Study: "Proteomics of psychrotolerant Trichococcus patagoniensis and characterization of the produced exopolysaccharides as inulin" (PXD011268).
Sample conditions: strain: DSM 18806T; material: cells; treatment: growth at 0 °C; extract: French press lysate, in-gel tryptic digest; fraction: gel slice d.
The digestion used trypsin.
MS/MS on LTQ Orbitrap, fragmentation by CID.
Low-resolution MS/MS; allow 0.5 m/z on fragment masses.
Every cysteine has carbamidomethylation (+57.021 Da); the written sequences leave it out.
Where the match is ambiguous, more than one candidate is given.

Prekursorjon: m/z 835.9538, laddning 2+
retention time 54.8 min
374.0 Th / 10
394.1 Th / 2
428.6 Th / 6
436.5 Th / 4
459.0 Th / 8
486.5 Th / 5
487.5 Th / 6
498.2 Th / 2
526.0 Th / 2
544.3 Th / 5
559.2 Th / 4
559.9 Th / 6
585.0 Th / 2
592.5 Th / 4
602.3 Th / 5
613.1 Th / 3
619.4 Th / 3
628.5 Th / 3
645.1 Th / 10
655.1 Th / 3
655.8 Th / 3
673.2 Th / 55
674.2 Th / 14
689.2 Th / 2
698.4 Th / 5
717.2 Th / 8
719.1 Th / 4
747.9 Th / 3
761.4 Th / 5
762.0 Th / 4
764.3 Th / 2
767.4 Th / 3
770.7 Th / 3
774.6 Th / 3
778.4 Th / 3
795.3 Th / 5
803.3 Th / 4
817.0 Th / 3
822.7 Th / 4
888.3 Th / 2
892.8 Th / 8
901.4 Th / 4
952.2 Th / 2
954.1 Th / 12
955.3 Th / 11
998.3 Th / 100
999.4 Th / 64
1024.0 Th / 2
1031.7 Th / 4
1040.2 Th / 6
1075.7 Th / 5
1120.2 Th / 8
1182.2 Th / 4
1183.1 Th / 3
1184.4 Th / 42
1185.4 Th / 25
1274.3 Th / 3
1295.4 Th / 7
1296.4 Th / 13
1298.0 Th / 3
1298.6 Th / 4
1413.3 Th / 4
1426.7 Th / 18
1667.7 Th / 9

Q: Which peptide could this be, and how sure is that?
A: MIEIWPAIDLIDNK [0.99]

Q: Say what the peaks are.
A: 998.3 y9 | 999.4 y9 iso1 | 673.2 b5 | 1184.4 y10 | 1185.4 y10 iso1 | 1426.7 y12 | 674.2 b5 iso1 | 954.1 b8 | 645.1 a5 | 374.0 b3 | 717.2 y6 | 459.0 a4 | 1295.4 b11 | 602.3 y5 | 901.4 y8 | 655.1 b5-18

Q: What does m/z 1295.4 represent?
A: The ion at m/z 1295.4 is b11, corresponding to the first 11 residues (MIEIWPAIDLI), charge 1+.